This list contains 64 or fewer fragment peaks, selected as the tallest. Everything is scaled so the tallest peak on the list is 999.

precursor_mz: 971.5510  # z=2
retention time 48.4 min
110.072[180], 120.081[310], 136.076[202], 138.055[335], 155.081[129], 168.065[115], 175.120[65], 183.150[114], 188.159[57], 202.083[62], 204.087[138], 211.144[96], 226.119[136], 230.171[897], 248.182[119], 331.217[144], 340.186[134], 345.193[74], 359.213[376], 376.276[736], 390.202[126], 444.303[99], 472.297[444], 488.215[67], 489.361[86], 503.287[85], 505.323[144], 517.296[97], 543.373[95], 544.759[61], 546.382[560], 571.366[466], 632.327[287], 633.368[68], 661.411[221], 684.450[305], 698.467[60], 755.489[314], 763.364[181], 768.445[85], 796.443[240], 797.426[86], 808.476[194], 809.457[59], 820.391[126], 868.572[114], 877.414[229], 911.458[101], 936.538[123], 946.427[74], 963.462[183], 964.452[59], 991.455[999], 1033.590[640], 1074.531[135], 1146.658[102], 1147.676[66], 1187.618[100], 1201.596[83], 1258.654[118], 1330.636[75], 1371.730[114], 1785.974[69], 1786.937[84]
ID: (+229.16)-ELVLALYDYQEK(+229.16) [99%]
Mods: a TMT 6/10/11-plex tag on the N-terminus and a TMT 6/10/11-plex tag on K12; Chemical formula: C85[13C]8H146N16[15N]2O26; Calculated mass: 1941.0865 Da; Precursor error: +0.5 ppm; Share of listed intensity explained: 41%; Backbone bonds with an ion: 9 of 11; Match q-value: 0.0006; Protein match: Spectrin alpha chain, non-erythrocytic 1 (SPTAN1, Q13813); Residues: 970-981; Precursor neutral mass: 1941.087 Da; Order not shown by the fragments: Y7-D8, Y9-Q10
Ion assignments:
  376.276 y1
  505.323 y2
  796.443 y4
  1074.531 y6
  1187.618 y7
  1258.654 y8
  1371.730 y9
  359.213 b1
  472.297 b2
  571.366 b3
  684.450 b4
  755.489 b5
  868.572 b6
  1146.658 b8
  331.217 a1
  444.303 a2
  543.373 a3
  136.076 Imm-Y
  230.171 tag ion

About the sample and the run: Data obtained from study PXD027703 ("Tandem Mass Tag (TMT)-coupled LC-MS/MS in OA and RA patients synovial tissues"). Material from Homo sapiens was analysed. Conditions of this sample: run type: fraction series; material: synovial tissue; mixed groups: rheumatoid arthritis pools and osteoarthritis pools; extract: high pH reversed-phase peptide fraction. Digest: trypsin. Mass spectrometer: Q Exactive. Fragmentation method: HCD.